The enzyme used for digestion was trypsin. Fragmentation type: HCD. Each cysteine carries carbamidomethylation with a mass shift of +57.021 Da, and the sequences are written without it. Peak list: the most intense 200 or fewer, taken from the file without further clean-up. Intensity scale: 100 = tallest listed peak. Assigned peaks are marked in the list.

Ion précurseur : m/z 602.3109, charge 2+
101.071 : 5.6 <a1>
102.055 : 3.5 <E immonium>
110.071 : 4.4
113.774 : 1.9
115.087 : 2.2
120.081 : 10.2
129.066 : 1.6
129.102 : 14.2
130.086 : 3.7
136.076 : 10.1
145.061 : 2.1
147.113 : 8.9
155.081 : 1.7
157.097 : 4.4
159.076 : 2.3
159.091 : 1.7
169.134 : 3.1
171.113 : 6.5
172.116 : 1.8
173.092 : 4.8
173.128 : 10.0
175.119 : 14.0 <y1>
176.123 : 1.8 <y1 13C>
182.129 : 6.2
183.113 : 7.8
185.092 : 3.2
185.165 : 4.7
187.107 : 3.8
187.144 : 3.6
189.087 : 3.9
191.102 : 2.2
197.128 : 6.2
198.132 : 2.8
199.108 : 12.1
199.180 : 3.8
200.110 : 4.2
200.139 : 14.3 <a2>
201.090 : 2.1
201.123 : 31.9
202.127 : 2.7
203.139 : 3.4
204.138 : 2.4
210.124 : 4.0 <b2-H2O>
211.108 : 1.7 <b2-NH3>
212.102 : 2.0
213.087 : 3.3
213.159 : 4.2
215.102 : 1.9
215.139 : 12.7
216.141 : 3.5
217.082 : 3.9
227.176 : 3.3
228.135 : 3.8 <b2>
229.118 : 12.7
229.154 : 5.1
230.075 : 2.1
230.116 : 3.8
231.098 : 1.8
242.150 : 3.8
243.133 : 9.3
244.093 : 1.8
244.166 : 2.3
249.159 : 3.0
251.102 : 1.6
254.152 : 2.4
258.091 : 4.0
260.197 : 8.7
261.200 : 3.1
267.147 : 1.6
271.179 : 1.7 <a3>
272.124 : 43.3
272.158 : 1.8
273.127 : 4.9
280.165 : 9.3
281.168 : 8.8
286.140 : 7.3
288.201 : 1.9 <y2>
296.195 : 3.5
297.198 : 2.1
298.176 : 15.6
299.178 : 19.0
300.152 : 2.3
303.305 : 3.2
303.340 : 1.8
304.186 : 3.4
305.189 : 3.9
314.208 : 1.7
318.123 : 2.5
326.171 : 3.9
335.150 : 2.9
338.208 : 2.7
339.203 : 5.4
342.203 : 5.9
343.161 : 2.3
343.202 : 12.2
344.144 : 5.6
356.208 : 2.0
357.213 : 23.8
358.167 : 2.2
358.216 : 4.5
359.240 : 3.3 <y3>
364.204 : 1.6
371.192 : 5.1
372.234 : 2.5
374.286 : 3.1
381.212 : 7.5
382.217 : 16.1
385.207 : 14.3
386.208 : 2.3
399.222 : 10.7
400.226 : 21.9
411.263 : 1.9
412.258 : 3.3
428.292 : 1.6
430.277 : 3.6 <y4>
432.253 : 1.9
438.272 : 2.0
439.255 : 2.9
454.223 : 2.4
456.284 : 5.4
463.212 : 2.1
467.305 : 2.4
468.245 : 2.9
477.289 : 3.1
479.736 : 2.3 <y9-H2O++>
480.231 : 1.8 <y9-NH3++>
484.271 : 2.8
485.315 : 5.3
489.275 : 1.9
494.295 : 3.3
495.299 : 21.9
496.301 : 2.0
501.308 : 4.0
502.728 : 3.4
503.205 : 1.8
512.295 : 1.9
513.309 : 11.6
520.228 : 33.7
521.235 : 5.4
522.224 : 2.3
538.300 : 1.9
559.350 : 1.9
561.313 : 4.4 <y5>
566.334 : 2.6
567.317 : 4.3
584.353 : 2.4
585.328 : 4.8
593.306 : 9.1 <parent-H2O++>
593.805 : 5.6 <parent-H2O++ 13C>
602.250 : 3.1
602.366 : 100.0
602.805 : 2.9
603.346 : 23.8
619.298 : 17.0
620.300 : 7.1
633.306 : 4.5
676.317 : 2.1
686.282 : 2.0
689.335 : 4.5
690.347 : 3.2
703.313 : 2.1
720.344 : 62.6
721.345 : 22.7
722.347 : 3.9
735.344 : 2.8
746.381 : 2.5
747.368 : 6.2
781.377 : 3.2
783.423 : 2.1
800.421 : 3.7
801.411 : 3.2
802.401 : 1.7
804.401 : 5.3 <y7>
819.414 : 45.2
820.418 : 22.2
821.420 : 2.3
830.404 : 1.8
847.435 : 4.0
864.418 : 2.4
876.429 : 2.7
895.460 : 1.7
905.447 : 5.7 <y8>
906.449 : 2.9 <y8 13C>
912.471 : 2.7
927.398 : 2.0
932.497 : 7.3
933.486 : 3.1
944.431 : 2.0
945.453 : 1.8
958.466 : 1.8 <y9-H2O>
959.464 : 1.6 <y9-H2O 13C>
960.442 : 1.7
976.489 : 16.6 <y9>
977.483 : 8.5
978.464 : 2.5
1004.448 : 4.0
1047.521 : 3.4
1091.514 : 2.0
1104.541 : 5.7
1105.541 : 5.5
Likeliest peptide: QVATNEMAALR, 90%
Elemental formula: C49H86N16O17S | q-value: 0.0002 | Measured neutral mass: 1202.607 Da